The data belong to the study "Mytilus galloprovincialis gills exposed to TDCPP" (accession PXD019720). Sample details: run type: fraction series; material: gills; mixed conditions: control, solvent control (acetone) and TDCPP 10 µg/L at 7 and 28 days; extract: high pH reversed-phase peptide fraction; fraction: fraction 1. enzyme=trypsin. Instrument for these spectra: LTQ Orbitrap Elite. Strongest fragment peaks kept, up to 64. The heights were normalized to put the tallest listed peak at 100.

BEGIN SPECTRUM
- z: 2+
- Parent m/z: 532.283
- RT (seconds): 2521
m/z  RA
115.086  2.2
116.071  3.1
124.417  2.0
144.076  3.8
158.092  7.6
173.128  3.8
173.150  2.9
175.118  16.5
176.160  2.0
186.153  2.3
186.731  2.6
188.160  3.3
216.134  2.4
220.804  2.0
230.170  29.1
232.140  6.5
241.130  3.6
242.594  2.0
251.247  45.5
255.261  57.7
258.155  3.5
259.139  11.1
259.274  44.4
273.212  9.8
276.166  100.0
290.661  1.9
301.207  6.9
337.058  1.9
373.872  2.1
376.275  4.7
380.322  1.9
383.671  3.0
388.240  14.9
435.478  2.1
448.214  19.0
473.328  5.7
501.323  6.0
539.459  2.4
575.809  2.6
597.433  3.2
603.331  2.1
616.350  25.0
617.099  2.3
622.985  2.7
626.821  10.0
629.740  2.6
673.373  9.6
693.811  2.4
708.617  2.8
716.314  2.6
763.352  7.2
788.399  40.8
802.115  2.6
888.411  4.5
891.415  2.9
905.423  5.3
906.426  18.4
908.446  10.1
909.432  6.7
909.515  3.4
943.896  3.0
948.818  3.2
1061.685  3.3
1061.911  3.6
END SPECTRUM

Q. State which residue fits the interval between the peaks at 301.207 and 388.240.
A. Gap 87.033: serine (S), residue mass 87.032.

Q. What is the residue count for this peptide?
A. 8 residues in total.

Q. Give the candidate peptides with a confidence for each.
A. [TMT6plex]-ASIDGDTR
Posterior probability: 99%
Other contenders: none found

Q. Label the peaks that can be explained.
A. y1 at 175.118, y2 at 276.166, y4 at 448.214, y7 at 763.352, b1 at 301.207, b2 at 388.240, b3 at 501.323, b4 at 616.350, b5 at 673.373, b6 at 788.399, y1-NH3 at 158.092, y2-H2O at 258.155, y2-NH3 at 259.139, a1 at 273.212, a3 at 473.328, tag ion at 230.170